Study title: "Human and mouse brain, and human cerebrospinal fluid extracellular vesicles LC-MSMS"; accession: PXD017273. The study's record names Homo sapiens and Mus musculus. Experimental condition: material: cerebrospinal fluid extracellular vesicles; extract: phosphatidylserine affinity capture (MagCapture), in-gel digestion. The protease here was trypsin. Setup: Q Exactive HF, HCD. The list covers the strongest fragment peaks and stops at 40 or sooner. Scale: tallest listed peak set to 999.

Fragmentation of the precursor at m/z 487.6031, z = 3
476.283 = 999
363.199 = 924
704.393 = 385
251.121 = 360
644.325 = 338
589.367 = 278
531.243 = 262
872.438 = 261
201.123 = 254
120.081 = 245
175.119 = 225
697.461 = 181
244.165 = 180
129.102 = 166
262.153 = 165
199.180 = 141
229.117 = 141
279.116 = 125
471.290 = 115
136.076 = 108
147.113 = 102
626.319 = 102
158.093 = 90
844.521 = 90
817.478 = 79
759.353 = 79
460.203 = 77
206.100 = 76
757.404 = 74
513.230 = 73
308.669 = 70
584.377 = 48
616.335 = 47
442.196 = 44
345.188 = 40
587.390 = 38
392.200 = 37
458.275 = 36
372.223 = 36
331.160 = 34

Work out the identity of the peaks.
175.119 → y_1+ +R
262.153 → y_2+ +S
363.199 → y_3+ +T
476.283 → y_4+ +I
589.367 → y_5+ +I
704.393 → y_6+ +D
817.478 → y_7+ +L
331.160 → b_3+ +SDK
460.203 → b_4+ +E
531.243 → b_5+ +A
644.325 → b_6+ +I
757.404 → b_7+ +L
872.438 → b_8+ +D
158.093 → y_1-NH3+
345.188 → y_3-H2O+
458.275 → y_4-H2O+
442.196 → b_4-H2O+
513.230 → b_5-H2O+
626.319 → b_6-H2O+
201.123 → internal LD-CO
229.117 → internal LD

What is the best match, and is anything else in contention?
SDKEAILDIITSR
ID confidence: 99%
Runners-up: none

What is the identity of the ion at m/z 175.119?
mz=175.119; ion=y_1+; description=the last residue (R), charge 1+

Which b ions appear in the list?
b3, b4, b5, b6, b7 and b8.

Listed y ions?
y1, y2, y3, y4, y5, y6 and y7.